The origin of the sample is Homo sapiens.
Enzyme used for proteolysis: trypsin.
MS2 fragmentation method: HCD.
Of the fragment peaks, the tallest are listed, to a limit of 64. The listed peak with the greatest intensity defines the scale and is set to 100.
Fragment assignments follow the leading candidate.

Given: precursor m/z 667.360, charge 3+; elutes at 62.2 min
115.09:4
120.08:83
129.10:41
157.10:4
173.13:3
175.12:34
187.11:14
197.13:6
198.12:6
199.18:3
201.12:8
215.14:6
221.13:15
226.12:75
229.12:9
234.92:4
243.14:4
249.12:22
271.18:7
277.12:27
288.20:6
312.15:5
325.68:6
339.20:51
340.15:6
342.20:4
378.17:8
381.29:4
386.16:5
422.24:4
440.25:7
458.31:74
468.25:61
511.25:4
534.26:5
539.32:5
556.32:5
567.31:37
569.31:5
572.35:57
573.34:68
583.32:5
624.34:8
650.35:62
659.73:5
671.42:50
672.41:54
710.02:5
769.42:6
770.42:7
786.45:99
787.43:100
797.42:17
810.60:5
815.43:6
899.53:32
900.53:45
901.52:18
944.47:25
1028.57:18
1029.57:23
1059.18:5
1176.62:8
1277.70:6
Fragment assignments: 175.12 = y1; 288.20 = y2; 458.31 = y4; 573.34 = y5; 672.41 = y6; 787.43 = y7; 900.53 = y8; 1029.57 = y9; 1176.62 = y10; 157.10 = b2; 624.34 = b6; 271.18 = y2-17; 556.32 = y5-17; 769.42 = y7-18; 770.42 = y7-17; 129.10 = a2; 173.13 = int. VT-28; 197.13 = int. VP; 198.12 = int. PQ-28; 201.12 = int. VT; 215.14 = int. IE-28; 221.13 = int. TF-28; 226.12 = int. PQ; 229.12 = int. EV; 243.14 = int. IE; 249.12 = int. TF; 277.12 = int. FE; 339.20 = int. PQI; 342.20 = int. IEV; 378.17 = int. TFE; 468.25 = int. PQIE; 567.31 = int. PQIEV; 120.08 = imm. F
Candidate peptides: {"GVPQIEVTFEIDVN[Deamidated]GILR": 0.98}
Calculated mass: 1999.0626 Da; Explained intensity: 65%; Bonds covered: 11 of 17; Observed mass: 1999.058 Da